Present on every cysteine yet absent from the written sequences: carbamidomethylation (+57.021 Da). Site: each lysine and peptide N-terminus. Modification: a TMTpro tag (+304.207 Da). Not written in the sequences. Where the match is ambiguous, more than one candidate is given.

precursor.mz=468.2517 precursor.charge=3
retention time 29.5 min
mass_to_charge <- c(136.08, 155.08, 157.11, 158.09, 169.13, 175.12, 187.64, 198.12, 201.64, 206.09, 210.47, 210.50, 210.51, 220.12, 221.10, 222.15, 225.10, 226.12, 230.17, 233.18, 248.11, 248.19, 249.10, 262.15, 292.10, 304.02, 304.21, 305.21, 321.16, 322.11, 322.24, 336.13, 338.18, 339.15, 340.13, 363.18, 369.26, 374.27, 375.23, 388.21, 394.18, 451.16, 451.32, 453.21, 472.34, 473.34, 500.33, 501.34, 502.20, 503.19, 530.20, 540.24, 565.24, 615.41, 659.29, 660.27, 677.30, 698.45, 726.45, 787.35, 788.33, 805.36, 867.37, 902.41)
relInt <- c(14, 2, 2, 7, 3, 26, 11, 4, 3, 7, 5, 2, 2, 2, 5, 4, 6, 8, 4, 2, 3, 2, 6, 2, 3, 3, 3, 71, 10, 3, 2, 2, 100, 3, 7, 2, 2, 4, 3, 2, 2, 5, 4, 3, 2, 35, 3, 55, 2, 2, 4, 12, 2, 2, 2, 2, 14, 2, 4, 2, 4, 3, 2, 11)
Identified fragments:
m/z 136.08: imm Y
m/z 157.11: y(1)-H2O
m/z 158.09: y(1)-NH3
m/z 175.12: y(1)
m/z 198.12: int(PQ-CO)
m/z 225.10: int(HS)
m/z 226.12: int(PQ)
m/z 305.21: tag ion
m/z 321.16: y(2)-NH3
m/z 322.11: int(HSD-H2O)
m/z 338.18: y(2)
m/z 339.15: y(5)++
m/z 340.13: int(HSD)
m/z 363.18: int(PQH)
m/z 374.27: a(1)
m/z 394.18: y(6)-H2O++
m/z 453.21: y(3)
m/z 473.34: a(2)
m/z 501.34: b(2)
m/z 503.19: int(HSDY)
m/z 540.24: y(4)
m/z 565.24: int(PQHSD)
m/z 659.29: y(5)-H2O
m/z 660.27: y(5)-NH3
m/z 677.30: y(5)
m/z 698.45: a(4)
m/z 726.45: b(4)
m/z 787.35: y(6)-H2O
m/z 788.33: y(6)-NH3
m/z 805.36: y(6)
m/z 902.41: y(7)
What it could be:
1) PVPQHSDYR	99%
Modified residues: only the fixed ones
Calculated monoisotopic mass: 1401.7326 Da
Share of listed intensity explained: 80%
Bonds covered: 7 of 8
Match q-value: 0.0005
Taxon: Rattus norvegicus
Precursor neutral mass: 1401.733 Da
Stretches of unproven order: P1-V2

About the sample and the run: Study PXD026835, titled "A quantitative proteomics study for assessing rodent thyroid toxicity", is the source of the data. The sample originates from Rattus norvegicus. Conditions of this sample: strain: Wistar (RjHan:WI), male; material: liver; fraction: 2. Digestion protease: trypsin. Instrument: Q Exactive HF (fragmentation by HCD).